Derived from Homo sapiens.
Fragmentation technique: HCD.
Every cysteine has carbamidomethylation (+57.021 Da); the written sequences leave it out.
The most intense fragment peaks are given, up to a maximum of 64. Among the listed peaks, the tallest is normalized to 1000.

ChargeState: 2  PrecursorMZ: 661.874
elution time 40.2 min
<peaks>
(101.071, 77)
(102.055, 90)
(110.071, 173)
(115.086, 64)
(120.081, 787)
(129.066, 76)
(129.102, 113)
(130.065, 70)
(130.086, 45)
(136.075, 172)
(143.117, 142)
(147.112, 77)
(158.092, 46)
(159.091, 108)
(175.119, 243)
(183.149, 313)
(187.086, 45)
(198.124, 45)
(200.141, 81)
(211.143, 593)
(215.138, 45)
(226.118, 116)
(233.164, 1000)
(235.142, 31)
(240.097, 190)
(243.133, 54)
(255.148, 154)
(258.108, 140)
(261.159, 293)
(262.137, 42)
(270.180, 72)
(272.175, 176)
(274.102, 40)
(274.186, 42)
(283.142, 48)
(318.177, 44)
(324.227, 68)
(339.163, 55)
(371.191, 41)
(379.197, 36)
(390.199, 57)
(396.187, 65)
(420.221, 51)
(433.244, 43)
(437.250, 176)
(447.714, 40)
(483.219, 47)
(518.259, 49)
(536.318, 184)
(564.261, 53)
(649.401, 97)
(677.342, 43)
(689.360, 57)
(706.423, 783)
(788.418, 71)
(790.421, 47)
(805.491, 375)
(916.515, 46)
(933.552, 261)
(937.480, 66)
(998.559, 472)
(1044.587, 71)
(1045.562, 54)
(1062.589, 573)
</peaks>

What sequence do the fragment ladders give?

The precursor ion at m/z 661.874 carries charge 2+, so its neutral mass is 1321.733 Da.

In the y series, reading runs from the C-terminus and begins at water plus a proton (19.018):
y1 175.119: +156.101 = R
y2 274.186: +99.067 = V
y3 437.250: +163.064 = Y
y4 536.318: +99.068 = V
y5 649.401: +113.083 = L/I
y6 706.423: +57.022 = G
y7 805.491: +99.068 = V
y8 933.552: +128.061 = Q
y9 1062.589: +129.037 = E
What is left from the last y ion to MH+: 260.15 = perhaps F + L/I (order unknown)

b series read N-terminus first; origin at a proton (1.007):
b2 261.159: +260.152 = perhaps F + L/I (order unknown)
b3 390.199: +129.040 = E
b4 518.259: +128.060 = Q

Putting the steps together: [260.152 Da]EQVGLVYVR. This is not a full sequence. L is written for L/I.

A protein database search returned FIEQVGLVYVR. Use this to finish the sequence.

FI weighs 260.152, for the gap of 260.152.
Its calculated mass is 1321.739 Da, and the precursor gives 1321.733.

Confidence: secure, 99%
Ions assigned: y1 +R at 175.119, y2 +V at 274.186, y3 +Y at 437.250, y4 +V at 536.318, y5 +L at 649.401, y6 +G at 706.423, y7 +V at 805.491, y8 +Q at 933.552, y9 +E at 1062.589, b2 +FI at 261.159, b3 +E at 390.199, b4 +Q at 518.259, y1-NH3 at 158.092, y3-NH3 at 420.221, y8-NH3 at 916.515, y9-H2O at 1044.587, y9-NH3 at 1045.562, a2 at 233.164, internal-IE-CO at 215.138, internal-EQ-H2O at 240.097, internal-IE at 243.133, internal-EQ at 258.108, internal-VGL at 270.180, internal-IEQ at 371.191, internal-GLVY at 433.244, imm(Q) at 101.071, imm(E) at 102.055, imm(F) at 120.081, imm(Y) at 136.075
Likely interfering peptide: PLIPIVVEQTGR, charge 2, m/z 661.39; its peaks: b2 at 211.143, b3 at 324.227, y6 at 689.360, y7 at 788.418, y9 at 998.559